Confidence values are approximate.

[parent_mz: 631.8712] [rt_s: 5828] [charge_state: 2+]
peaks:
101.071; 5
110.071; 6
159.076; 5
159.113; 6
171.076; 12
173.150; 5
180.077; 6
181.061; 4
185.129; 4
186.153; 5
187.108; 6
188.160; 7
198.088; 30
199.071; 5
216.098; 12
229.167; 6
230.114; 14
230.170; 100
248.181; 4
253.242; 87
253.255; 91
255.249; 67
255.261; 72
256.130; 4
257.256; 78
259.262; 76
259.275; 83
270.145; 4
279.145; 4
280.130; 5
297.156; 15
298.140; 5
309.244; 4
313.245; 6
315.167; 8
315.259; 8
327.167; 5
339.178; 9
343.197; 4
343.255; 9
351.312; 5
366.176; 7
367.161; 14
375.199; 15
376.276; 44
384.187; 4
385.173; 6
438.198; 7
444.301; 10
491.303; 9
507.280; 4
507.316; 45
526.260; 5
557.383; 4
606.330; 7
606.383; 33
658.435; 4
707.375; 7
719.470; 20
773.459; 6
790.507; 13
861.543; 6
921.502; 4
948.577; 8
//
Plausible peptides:
- QSVSAALVMK(tmt) - 0.99
PTMs: a TMT 6/10/11-plex tag on K10 | Monoisotopic mass: 1261.7267 Da | Mass error: +0.9 ppm | Bond coverage: 8 of 9 | Measured neutral mass: 1261.728 Da
Marked peaks: a1 = 101.071; b2-H2O = 198.088; b2-NH3 = 199.071; b2 = 216.098; int. SAA = 230.114; whole tag = 230.170; b3-H2O = 297.156; b3-NH3 = 298.140; b3 = 315.167; int. SAAL = 343.197; y1 = 376.276; b4-H2O = 384.187; b4-NH3 = 385.173; y2 = 507.316; b6-H2O = 526.260; y3 = 606.383; y4 = 719.470; y5 = 790.507; y6 = 861.543; y7 = 948.577

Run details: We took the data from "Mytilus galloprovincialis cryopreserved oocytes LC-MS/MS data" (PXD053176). Species sampled: Mytilus galloprovincialis. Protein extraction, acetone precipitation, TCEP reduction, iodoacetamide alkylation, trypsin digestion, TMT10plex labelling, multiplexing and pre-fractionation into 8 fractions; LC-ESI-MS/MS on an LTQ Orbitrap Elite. Experimental condition: material: oocytes; multiplexed conditions: seawater control, DMSO 1.5 M, ethylene glycol 1.5 M, each cryoprotectant with flash freezing or monitored slow freezing; fraction: 4. The sample was digested using trypsin. Analysis was carried out on LTQ Orbitrap Elite.